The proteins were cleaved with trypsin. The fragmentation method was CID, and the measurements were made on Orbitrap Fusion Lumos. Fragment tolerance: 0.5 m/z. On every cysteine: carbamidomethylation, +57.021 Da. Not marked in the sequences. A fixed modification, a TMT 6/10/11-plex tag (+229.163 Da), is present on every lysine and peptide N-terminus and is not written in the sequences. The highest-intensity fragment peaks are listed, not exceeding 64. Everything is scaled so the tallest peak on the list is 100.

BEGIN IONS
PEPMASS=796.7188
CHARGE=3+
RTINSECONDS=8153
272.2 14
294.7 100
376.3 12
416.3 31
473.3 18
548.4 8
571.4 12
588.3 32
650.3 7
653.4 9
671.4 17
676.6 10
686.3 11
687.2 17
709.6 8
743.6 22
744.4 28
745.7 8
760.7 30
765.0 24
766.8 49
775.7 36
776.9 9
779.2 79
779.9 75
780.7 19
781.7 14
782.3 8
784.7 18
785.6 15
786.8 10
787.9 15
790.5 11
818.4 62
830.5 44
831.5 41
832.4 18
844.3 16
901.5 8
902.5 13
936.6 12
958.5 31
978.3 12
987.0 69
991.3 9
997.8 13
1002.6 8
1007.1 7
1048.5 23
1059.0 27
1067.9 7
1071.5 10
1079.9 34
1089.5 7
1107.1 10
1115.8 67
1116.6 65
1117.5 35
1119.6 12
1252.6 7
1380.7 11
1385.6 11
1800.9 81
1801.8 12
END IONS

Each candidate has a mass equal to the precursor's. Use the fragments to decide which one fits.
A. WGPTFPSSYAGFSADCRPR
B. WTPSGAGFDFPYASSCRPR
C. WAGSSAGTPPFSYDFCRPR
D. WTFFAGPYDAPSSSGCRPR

The answer is A. The number of matched b and y ions is 18 for A, 11 for B, 8 for C and 11 for D.

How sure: very high, 99%
Peak labels: y4^2 (294.7); b15 (1800.9); y18^2 (987.0); b5 (818.4); y4 (588.3); y17^2 (958.5); b1 (416.3); b17^2 (1059.0); y9-NH3 (1048.5); b2 (473.3); b4 (671.4); y7-NH3 (844.3); y2 (272.2); y10-NH3 (1119.6); b15+i (1801.8); y4-NH3 (571.4); a5 (790.5); b11 (1380.7); y5-NH3 (686.3); b8-H2O (1071.5); y8-NH3 (991.3); b4-H2O or b10-H2O^2 (653.4); b7 (1002.6); b8 (1089.5); b9 (1252.6); y11^2 (650.3)